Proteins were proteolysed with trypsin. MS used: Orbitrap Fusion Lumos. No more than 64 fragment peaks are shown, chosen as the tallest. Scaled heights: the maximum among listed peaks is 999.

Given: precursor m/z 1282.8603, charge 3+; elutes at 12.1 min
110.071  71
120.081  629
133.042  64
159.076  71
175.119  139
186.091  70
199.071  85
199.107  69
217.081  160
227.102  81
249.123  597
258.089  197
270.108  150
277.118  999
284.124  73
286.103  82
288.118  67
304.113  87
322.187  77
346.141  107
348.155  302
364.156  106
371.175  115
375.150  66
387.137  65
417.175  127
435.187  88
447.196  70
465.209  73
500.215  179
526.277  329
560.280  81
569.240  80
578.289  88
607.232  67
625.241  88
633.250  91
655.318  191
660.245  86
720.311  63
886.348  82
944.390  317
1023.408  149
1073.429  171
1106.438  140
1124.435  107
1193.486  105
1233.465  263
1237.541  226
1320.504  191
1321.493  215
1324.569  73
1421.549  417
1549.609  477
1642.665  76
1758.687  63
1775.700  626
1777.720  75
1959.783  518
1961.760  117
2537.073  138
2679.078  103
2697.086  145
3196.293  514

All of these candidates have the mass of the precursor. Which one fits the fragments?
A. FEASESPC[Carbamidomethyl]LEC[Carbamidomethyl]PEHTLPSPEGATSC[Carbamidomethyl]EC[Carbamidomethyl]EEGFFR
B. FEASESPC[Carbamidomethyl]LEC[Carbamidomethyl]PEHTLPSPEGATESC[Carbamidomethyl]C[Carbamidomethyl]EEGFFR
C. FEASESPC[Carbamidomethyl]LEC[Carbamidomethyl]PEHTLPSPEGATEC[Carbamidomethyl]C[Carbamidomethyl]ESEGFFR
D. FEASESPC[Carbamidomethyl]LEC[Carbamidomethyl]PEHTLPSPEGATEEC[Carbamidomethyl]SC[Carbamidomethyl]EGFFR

Best fit: A
Per candidate, the matched b and y ions number 18 for A, 16 for B, 16 for C and 16 for D.

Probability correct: 99%
Explained peaks:
m/z 110.07: Imm-H
m/z 120.08: Imm-F
m/z 133.04: Imm-C(cam)
m/z 159.08: internal-AS
m/z 175.12: y1
m/z 199.07: internal-SE-18
m/z 199.11: internal-PE-28
m/z 217.08: internal-SE
m/z 227.10: internal-PE
m/z 249.12: a2
m/z 258.09: internal-PC[Carbamidomethyl]
m/z 270.11: internal-EAS-18
m/z 277.12: b2
m/z 284.12: internal-PEG
m/z 286.10: internal-SES-18
m/z 288.12: internal-EAS
m/z 304.11: internal-SES
m/z 322.19: y2
m/z 348.16: b3
m/z 371.18: internal-PC[Carbamidomethyl]L
m/z 375.15: internal-ASES
m/z 417.18: b4-18
m/z 435.19: b4
m/z 465.21: internal-PEHT
m/z 500.22: internal-PC[Carbamidomethyl]LE
m/z 526.28: y4
m/z 578.29: internal-PEHTL
m/z 633.25: b6-18
m/z 655.32: y5
m/z 660.25: internal-PC[Carbamidomethyl]LEC[Carbamidomethyl]
m/z 944.39: y7
m/z 1073.43: y8
m/z 1233.47: y9
m/z 1320.50: y10
m/z 1421.55: y11
m/z 1549.61: y13
m/z 1758.69: y15-17
m/z 1775.70: y15
m/z 1959.78: y17
m/z 2537.07: y22
m/z 2679.08: y23-18
m/z 2697.09: y23
m/z 3196.29: y27